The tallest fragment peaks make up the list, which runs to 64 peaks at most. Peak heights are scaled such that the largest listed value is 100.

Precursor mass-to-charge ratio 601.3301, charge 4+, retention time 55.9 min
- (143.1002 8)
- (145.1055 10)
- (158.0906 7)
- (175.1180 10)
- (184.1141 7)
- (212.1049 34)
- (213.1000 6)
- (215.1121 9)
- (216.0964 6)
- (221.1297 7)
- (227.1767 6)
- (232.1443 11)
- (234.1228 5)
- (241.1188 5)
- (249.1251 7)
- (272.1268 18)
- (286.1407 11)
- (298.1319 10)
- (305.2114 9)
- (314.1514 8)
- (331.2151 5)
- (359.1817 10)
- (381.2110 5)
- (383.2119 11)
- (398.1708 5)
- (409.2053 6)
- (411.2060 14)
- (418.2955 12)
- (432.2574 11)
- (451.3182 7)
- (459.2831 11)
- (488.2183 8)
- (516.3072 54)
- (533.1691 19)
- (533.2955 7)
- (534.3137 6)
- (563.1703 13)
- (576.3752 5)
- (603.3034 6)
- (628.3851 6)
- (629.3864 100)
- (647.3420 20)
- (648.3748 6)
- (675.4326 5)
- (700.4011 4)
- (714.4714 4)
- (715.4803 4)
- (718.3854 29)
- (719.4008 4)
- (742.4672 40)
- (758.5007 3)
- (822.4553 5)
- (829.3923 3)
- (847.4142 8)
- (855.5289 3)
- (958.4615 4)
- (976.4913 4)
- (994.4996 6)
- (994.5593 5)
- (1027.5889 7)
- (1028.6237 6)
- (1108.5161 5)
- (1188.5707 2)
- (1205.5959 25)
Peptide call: [iTRAQ8plex]-PGGLLLGDVAPNFEANTTVGR 99%
Modifications: an iTRAQ 8-plex tag on the N-terminus
Formula: C99[13C]7H172N29[15N]O33
Monoisotopic mass: 2401.2908 Da
Share of listed intensity explained: 56%
Bond coverage: 16 of 20
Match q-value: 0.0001
Taxon: Homo sapiens
Neutral mass: 2401.291 Da
Order not shown by the fragments: P1-G2, L6-D8, V9-A10
Peak identities:
629.3864  b4+
516.3072  b3+
742.4672  b5+
718.3854  y7+
1205.5959  y11+
647.3420  y6+
286.1407  internal-LGD
432.2574  y4+
232.1443  y2+
459.2831  b2+
175.1180  y1+
215.1121  y2-NH3+
305.2114  whole tag
847.4142  y8+
1027.5889  b8+
158.0906  y1-NH3+
533.2955  y5+
603.3034  y11++
216.0964  internal-NT
994.4996  y9+
331.2151  y3+
1108.5161  y10+
976.4913  y9-H2O+
1188.5707  y11-NH3+

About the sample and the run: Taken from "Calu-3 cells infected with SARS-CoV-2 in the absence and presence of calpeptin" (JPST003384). Derived from Homo sapiens. Experimental condition: strain: Calu-3; material: cells. Digestion protease: trypsin. Data acquired on TripleTOF 5600.